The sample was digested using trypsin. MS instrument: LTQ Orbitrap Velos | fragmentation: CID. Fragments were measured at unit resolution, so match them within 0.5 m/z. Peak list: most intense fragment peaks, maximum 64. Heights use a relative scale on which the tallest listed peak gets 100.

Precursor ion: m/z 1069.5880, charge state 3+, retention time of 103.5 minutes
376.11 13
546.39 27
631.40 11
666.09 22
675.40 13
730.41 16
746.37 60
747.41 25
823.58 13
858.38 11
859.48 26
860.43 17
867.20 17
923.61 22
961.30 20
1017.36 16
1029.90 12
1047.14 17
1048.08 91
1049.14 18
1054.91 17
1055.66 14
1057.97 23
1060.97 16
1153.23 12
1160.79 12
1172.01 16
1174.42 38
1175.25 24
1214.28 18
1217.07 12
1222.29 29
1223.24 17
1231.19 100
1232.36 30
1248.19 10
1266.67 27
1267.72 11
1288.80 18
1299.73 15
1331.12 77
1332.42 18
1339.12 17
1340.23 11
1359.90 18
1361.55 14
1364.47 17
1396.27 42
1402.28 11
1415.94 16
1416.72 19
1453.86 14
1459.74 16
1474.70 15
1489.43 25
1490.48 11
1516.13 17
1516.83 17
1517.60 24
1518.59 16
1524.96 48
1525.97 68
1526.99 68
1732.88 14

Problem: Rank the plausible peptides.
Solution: (tmt)-WNTDNTLGTEISWENK(tmt)LAEGLK(tmt) 0.99

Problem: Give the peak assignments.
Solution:
* 376.11 = y1+
* 546.39 = y3+
* 675.40 = y4+
* 859.48 = y6+
* 666.09 = y8++
* 1459.74 = y9+
* 730.41 = y9++
* 823.58 = y10++
* 1732.88 = y11+
* 867.20 = y11++
* 923.61 = y12++
* 1288.80 = y19++
* 1339.12 = y20++
* 1396.27 = y21++
* 631.40 = b3+
* 961.30 = b6+
* 1361.55 = b10+
* 1474.70 = b11+
* 1266.67 = b18++
* 1331.12 = b19++
* 1359.90 = b20++
* 1416.72 = b21++
* 746.37 = y5+ or b4+
* 1174.42 = y17++ or b16++
* 1222.29 = b17-H2O++ or y18-H2O++
* 1231.19 = y18++ or b17++